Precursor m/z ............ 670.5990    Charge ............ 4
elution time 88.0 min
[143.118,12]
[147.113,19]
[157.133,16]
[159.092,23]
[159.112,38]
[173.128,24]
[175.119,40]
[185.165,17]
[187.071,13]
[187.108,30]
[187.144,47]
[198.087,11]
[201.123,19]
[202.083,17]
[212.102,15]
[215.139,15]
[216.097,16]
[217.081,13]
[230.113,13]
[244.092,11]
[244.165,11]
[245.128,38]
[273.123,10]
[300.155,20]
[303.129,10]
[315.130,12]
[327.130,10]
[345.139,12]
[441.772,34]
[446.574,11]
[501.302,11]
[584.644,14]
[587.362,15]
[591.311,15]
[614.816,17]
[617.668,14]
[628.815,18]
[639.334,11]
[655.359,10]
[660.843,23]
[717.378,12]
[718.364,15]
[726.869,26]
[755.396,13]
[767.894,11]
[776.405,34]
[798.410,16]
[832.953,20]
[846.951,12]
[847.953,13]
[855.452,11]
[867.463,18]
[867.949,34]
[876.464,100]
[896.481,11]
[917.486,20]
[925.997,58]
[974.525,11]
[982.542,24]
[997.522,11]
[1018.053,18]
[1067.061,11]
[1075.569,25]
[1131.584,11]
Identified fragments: 159.112 -> a2, 173.128 -> internal SI-CO, 175.119 -> y1, 187.071 -> internal DA, 187.108 -> b2, 198.087 -> internal NT-H2O, 201.123 -> internal SI, 202.083 -> internal SN, 212.102 -> internal TQ-H2O, 216.097 -> internal NT, 230.113 -> internal TQ, 244.092 -> internal QD, 300.155 -> internal DAL, 303.129 -> internal SNT, 315.130 -> internal QDA, 327.130 -> internal TQD-H2O, 345.139 -> internal TQD, 441.772 -> y7^2+, 446.574 -> y10^3+, 584.644 -> y14^3+, 617.668 -> y15^3+, 655.359 -> y16^3+, 660.843 -> y10-NH3^2+, 717.378 -> y18^3+, 718.364 -> y11-NH3^2+, 726.869 -> y11^2+, 767.894 -> y12-NH3^2+, 776.405 -> y12^2+, 832.953 -> y13^2+, 867.463 -> y14-H2O^2+, 867.949 -> y14-NH3^2+, 876.464 -> y14^2+, 917.486 -> y15-NH3^2+, 925.997 -> y15^2+, 982.542 -> y16^2+, 1018.053 -> y17^2+, 1067.061 -> y18-NH3^2+, 1075.569 -> y18^2+
Peptide call: VSNTQDALVSIVDYYEPRRQAVR (99%)
PTMs: none
Calculated mass: 2678.3776 Da
Precursor error: -4.0 ppm
Bond coverage: 12 of 22
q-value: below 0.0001
Precursor neutral mass: 2678.367 Da
Residues whose order the peaks leave open: V1-S2, N3-Q5, Y14-E16, P17-V22

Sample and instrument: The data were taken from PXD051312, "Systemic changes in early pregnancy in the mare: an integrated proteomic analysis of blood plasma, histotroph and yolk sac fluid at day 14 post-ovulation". Origin (species): Equus caballus. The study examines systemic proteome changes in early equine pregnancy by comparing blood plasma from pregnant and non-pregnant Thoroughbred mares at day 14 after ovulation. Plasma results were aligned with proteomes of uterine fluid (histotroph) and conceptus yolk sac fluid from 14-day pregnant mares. enzyme=trypsin. The spectra were recorded with HCD fragmentation.